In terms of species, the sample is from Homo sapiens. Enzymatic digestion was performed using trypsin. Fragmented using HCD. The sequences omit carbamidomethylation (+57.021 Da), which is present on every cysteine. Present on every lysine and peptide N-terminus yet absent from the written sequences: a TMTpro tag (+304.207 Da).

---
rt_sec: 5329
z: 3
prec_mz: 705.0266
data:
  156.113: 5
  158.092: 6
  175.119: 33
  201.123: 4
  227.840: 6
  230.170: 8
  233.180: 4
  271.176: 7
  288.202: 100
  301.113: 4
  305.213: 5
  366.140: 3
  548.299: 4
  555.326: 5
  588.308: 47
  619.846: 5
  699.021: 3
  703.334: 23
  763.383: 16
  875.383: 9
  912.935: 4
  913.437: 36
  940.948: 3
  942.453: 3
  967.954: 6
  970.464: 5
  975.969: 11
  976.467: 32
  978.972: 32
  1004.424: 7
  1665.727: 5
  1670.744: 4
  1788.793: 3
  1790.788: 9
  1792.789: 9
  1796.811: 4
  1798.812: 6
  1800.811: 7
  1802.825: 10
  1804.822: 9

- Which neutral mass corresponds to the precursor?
  2112.058 Da, obtained as 3 × (m/z − 1.00728).

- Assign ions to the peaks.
  175.119 y(1), 288.202 y(2), 588.308 y(5), 703.334 y(6), 875.383 y(8), 1004.424 y(9), 548.299 b(3), 555.326 b(5)^2, 619.846 b(6)^2, 763.383 b(9)^2, 913.437 b(12)^2, 158.092 y(1)-17, 271.176 y(2)-17, 699.021 precursor-18^3, 301.113 internal-DGQ, 305.213 cleaved tag

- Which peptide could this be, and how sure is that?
  GGEKEEGDDGQDLR, 99%